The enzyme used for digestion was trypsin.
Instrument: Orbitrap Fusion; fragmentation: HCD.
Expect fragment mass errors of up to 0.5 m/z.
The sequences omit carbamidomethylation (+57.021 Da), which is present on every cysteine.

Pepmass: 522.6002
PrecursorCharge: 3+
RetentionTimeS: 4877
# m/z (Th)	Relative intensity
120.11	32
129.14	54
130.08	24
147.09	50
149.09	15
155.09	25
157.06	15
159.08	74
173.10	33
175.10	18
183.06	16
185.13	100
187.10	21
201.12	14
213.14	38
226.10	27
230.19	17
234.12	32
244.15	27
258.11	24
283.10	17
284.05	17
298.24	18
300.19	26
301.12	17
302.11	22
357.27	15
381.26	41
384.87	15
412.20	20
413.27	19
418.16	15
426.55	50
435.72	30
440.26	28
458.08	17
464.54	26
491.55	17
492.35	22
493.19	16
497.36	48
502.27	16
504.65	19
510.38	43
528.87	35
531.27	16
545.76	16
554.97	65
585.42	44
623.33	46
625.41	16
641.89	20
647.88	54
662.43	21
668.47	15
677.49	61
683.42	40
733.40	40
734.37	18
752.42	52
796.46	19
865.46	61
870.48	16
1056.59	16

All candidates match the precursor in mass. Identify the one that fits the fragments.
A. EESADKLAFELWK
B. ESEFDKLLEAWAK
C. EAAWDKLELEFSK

C - EAAWDKLELEFSK.

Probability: 99%
Identified fragments: imm(F) (120.11); y1-H2O (129.14); y1 (147.09); imm(W) (159.08); a2 (173.10); b2-H2O (183.06); b2 (201.12); y2 (234.12); a3 (244.15); y3 (381.26); b4-H2O (440.26); b4 (458.08); y8²⁺ (497.36); y4 (510.38); b9²⁺ (528.87); y9-H2O²⁺ (545.76); y9²⁺ (554.97); y5 (623.33); y10²⁺ (647.88); y11²⁺ (683.42); y6 (752.42); y7 (865.46); b9 (1056.59)